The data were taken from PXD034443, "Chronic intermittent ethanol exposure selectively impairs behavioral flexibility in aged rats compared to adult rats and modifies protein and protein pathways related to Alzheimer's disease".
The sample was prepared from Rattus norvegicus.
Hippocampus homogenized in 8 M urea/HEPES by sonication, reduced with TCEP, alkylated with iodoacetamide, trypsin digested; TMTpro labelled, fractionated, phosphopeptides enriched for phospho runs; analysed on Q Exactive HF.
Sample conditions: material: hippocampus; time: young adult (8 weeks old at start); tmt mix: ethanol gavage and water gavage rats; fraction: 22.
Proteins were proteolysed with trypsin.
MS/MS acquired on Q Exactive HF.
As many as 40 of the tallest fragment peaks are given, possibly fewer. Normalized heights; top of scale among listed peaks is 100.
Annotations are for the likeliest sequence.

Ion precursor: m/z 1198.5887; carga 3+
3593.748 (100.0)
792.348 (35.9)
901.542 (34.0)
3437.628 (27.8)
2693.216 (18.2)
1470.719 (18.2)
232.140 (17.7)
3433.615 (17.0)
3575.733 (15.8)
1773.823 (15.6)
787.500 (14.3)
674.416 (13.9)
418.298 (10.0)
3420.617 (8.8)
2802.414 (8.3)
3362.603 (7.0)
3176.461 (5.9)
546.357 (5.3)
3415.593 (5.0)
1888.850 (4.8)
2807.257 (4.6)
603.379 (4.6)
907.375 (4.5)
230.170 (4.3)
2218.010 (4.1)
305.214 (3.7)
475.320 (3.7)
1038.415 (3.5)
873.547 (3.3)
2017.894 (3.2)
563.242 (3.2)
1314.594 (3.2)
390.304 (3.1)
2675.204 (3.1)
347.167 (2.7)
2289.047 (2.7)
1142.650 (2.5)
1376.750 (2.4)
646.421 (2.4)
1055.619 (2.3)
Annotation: 232.14 [y2], 305.21 [whole tag], 347.17 [y3], 390.30 [a1], 418.30 [b1], 475.32 [b2], 546.36 [b3], 563.24 [y5], 603.38 [b4], 646.42 [a5], 674.42 [b5], 787.50 [b6], 792.35 [y8], 873.55 [a7], 901.54 [b7], 907.38 [y9], 1038.42 [y10], 1055.62 [b9], 1142.65 [b10], 1376.75 [b12], 1470.72 [y11], 1773.82 [y14], 1888.85 [y15], 2017.89 [y16], 2218.01 [y18], 2289.05 [y19], 2675.20 [y23-H2O], 2693.22 [y23], 2802.41 [b22], 2807.26 [y24], 3176.46 [y29], 3362.60 [b28], 3593.75 [prec]
Putative peptide: [TMTpro]-LGAGALNPGSYASLEDTSDK[TMTpro]MDGTASEDGR
Reliability: secure, 99%
Not ruled out: none
PTMs: a TMTpro tag on the N-terminus and a TMTpro tag on K20 | Molecular formula: C137[13C]14H243N37[15N]4O57S | Precursor mass error: -0.2 ppm | Matched intensity: 82% | Cleavages seen: 21 of 29 | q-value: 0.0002 | Protein's organism: Rattus norvegicus | Observed mass: 3592.744 Da